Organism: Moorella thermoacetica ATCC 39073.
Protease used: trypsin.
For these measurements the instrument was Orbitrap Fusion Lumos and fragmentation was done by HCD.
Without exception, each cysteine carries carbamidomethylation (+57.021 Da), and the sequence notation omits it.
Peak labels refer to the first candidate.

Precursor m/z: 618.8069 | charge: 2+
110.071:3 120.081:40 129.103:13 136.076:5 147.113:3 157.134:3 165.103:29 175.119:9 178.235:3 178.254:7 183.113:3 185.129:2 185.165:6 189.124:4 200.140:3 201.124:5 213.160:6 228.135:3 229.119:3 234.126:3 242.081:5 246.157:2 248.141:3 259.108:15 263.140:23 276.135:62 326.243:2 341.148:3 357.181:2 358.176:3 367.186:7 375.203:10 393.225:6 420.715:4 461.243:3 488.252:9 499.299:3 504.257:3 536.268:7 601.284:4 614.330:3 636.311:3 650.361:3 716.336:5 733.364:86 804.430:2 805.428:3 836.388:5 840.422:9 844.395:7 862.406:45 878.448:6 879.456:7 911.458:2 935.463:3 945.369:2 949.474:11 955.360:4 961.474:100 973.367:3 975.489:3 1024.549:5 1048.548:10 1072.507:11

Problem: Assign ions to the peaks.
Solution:
ion	m/z
F immonium	120.081
y1	175.119
internal QV-CO	200.140
internal VE-CO	201.124
internal QV	228.135
internal VE	229.119
y2	246.157
a2	248.141
b2-NH3	259.108
b2	276.135
internal EPN	341.148
b3-NH3	358.176
y6++	367.186
b3	375.203
y3	393.225
y4-H2O	504.257
y9-H2O++	536.268
y5	636.311
y6-NH3	716.336
y6	733.364
y7	862.406
y8	961.474
y9-NH3	1072.507

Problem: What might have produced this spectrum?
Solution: FQVEPNEFAR
Reliability: secure

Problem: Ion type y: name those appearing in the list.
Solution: y1, y2, y3, y5, y6, y7 and y8.